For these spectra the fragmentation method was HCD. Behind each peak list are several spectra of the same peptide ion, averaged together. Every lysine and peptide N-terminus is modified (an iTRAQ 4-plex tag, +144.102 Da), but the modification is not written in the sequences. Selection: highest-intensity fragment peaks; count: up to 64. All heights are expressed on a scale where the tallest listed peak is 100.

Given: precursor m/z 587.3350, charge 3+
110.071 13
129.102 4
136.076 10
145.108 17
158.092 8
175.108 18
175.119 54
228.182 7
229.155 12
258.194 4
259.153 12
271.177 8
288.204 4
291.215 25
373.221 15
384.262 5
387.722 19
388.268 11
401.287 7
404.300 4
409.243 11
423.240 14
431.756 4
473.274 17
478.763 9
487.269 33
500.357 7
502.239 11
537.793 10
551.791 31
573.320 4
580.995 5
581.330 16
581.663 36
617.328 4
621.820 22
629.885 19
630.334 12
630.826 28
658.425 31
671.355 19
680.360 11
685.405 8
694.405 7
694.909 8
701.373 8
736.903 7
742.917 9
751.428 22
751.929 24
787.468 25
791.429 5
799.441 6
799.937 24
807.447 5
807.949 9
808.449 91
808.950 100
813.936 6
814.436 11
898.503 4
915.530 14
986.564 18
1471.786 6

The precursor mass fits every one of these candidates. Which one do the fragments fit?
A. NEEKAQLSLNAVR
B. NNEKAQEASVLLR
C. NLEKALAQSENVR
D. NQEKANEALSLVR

NNEKAQEASVLLR, option B. The b and y ions that match come to 3 for A, 20 for B, 4 for C and 7 for D.

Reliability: 0.99
Peaks accounted for:
tag ion 145.11
y1-NH3 158.09
y1 175.12
b1 259.15
y2-NH3 271.18
y2 288.20
y3-NH3 384.26
b4^2+ 387.72
y3 401.29
b5^2+ 423.24
b6^2+ 487.27
y4 500.36
b3 502.24
b7^2+ 551.79
p-H2O^3+ 581.33
p-NH3^3+ 581.66
b9-H2O^2+ 621.82
y10^2+ 629.89
b9^2+ 630.83
y6 658.43
b10-H2O^2+ 671.36
b10^2+ 680.36
y11-H2O^2+ 685.41
y11^2+ 694.41
y11^2+ 13C 694.91
b11^2+ 736.90
y12-NH3^2+ 742.92
y12^2+ 751.43
y12^2+ 13C 751.93
y7 787.47
y8-NH3 898.50
y8 915.53
y9 986.56